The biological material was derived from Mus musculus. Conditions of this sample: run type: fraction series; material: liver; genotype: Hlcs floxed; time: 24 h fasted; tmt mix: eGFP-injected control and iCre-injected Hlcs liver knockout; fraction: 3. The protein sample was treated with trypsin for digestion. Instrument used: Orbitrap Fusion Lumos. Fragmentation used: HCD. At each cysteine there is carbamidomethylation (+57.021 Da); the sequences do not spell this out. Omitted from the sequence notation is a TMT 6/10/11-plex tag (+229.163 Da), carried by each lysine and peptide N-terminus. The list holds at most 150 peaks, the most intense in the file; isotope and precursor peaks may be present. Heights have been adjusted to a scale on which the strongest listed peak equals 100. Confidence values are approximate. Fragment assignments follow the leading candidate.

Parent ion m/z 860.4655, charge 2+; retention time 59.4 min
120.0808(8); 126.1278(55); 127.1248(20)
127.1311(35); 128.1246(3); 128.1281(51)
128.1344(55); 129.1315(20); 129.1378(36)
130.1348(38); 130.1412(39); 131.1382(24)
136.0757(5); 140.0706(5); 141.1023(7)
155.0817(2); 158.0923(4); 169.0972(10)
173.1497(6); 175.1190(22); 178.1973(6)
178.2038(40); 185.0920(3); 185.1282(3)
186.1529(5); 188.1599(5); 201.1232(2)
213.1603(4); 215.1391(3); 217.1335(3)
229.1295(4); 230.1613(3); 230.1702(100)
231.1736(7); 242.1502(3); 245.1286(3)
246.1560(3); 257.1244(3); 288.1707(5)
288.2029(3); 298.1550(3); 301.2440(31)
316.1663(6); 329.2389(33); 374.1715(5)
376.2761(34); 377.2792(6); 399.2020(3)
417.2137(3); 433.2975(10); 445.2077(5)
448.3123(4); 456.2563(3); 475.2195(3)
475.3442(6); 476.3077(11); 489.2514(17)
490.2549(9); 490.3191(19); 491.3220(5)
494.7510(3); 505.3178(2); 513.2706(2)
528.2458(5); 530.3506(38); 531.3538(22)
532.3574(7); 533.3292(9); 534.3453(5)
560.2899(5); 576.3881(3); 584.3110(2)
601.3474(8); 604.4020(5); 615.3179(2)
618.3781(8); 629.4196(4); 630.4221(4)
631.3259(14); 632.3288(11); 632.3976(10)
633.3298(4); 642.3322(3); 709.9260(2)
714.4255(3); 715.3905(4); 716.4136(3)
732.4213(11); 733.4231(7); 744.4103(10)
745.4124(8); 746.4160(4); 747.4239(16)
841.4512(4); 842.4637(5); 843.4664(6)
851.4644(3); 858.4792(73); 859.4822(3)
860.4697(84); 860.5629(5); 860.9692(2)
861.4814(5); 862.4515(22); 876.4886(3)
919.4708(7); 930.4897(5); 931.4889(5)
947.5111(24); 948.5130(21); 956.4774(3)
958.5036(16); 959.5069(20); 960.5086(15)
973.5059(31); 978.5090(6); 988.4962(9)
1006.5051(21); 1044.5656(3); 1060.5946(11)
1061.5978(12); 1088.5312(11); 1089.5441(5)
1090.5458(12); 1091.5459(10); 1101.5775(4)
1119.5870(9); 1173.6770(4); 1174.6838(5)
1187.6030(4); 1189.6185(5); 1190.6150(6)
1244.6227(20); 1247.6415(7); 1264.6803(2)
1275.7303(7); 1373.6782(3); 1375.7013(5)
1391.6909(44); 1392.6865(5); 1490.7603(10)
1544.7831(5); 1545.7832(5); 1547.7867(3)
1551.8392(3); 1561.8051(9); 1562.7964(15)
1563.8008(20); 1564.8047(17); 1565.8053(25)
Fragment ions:
| m/z | ion |
|---|---|
| 230.1702 | intact tag |
| 860.4697 | prec^2 |
| 858.4792 | y8 |
| 126.1278 | reporter |
| 128.1344 | reporter |
| 128.1281 | reporter |
| 1391.6909 | y13 |
| 130.1412 | reporter |
| 130.1348 | reporter |
| 129.1378 | reporter |
| 127.1311 | reporter |
| 329.2389 | b1 |
| 301.2440 | a1 |
| 973.5059 | y9 |
| 131.1382 | reporter |
| 862.4515 | b6 |
| 175.1190 | y1 |
| 1006.5051 | b8 |
| 127.1248 | reporter |
| 1244.6227 | y12 |
| 129.1315 | reporter |
| 747.4239 | b5 |
| 1088.5312 | y10 |
| 476.3077 | b2 |
| 632.3976 | b4 |
| 988.4962 | b8-H2O |
| 533.3292 | b3 |
| 1119.5870 | b9 |
| 601.3474 | y5 |
| 120.0808 | immonium F |
| 919.4708 | b7 |
| 1247.6415 | b10 |
| 231.1736 | intact tag iso1 |
| 978.5090 | a8 |
| 1089.5441 | y10 iso1 |
| 1375.7013 | b11 |
| 604.4020 | a4 |
| 1392.6865 | y13 iso1 |
| 1187.6030 | y11 |
| 841.4512 | y8-NH3 |
| 229.1295 | y2-NH3 |
| 448.3123 | a2 |
| 158.0923 | y1-NH3 |
| 1101.5775 | b9-H2O |
| 859.4822 | y8 iso1 |
| 851.4644 | prec-H2O^2 |
| 956.4774 | y9-NH3 |
| 456.2563 | y4-NH3 |
| 714.4255 | y6 |
| 1373.6782 | y13-H2O |
| 128.1246 | reporter |
| 246.1560 | y2 |
| 860.9692 | prec^2 iso1 |
| 584.3110 | y5-NH3 |
Best match: VFGVDDGSLQQVAR - very high
Chemical formula: C72[13C]4H123N20[15N]O24
Theoretical neutral mass: 1718.9154 Da
Precursor mass error: +0.6 ppm
Cleavages seen: 13 of 13
Protein match: Interferon gamma induced GTPase (Igtp, Q811M6)
Taxon: Mus musculus
Precursor neutral mass: 1718.916 Da